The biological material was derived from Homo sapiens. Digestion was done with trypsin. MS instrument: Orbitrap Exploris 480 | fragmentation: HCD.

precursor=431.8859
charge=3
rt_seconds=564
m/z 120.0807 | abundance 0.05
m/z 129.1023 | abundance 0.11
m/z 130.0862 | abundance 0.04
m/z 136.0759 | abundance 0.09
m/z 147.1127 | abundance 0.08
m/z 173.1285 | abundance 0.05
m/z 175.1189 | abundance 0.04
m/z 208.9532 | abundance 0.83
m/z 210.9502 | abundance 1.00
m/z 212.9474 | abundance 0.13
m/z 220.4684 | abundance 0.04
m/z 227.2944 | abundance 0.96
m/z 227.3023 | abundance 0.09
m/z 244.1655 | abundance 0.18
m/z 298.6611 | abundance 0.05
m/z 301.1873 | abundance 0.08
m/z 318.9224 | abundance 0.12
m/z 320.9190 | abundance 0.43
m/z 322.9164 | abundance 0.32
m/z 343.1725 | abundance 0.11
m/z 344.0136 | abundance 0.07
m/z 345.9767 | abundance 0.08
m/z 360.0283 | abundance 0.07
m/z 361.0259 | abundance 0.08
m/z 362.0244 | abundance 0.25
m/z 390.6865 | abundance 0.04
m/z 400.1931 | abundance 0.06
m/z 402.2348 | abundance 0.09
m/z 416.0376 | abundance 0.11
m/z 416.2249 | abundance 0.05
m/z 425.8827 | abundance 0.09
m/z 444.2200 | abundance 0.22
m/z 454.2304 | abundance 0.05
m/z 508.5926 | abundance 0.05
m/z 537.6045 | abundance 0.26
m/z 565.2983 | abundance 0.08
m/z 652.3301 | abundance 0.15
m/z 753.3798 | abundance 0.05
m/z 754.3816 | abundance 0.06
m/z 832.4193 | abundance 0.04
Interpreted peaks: y1 +K 147.1127 | y2 +P 244.1655 | y3 +G 301.1873 | y4 +T 402.2348 | y5 +Y 565.2983 | y6 +S 652.3301 | y7 +T 753.3798 | b3 +RGE 343.1725 | b4 +T 444.2200 | y1-H2O 129.1023 | y1-NH3 130.0862 | y8-H2O 832.4193 | a4 416.2249 | precursor-H2O+++ 425.8827 | immonium Y 136.0759
Sequences that fit:
* RGETPTSYTGPK - 0.99
PTMs: none
Explained intensity: 21%
Backbone bonds with an ion: 9 of 11
Protein: MAM domain-containing protein 2 (MAMDC2, Q7Z304)
Protein positions: 532-543
Species: Homo sapiens
Measured neutral mass: 1292.636 Da